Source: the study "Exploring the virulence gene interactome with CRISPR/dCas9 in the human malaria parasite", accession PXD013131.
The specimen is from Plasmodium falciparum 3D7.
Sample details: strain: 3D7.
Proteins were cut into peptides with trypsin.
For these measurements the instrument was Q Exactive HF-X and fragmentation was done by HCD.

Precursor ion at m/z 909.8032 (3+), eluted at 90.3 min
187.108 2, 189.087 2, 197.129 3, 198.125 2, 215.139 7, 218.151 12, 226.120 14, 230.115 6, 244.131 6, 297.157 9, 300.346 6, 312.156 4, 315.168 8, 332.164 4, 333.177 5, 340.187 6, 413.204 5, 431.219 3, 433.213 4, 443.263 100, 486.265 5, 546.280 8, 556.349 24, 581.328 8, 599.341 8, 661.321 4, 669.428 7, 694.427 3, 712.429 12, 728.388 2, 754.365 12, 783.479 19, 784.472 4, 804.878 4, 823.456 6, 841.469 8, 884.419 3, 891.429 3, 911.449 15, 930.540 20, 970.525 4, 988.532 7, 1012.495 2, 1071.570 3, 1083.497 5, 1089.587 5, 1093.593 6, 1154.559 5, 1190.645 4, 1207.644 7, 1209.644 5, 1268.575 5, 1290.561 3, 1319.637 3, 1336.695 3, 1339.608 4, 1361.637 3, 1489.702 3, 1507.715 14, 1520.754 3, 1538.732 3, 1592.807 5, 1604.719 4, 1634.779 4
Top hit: EIDKLIEFTTSNENYFNILPQAK
Chance of being right: 99%
Precursor error: +2.7 ppm
Explained intensity: 65%
Bonds covered: 16 of 22
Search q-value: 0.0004
Taxon: Plasmodium falciparum
Stretches of unproven order: E1-K4, S11-N12, P20-Q21, A22-K23
Peak annotations:
TS internal: 189.087
PQ-CO internal: 198.125
a2: 215.139
y2: 218.151
PQ internal: 226.120
DK internal: 244.131
PQA internal: 297.157
y4: 443.263
b4: 486.265
y5: 556.349
b5-H2O: 581.328
b5: 599.341
y6: 669.428
b6-H2O: 694.427
b6: 712.429
y7: 783.479
b7-H2O: 823.456
b7: 841.469
y8: 930.540
b8-H2O: 970.525
b8: 988.532
b9-H2O: 1071.570
b9: 1089.587
y9: 1093.593
b10: 1190.645
y10: 1207.644
y11-NH3: 1319.637
y11: 1336.695
b13: 1520.754
b14: 1634.779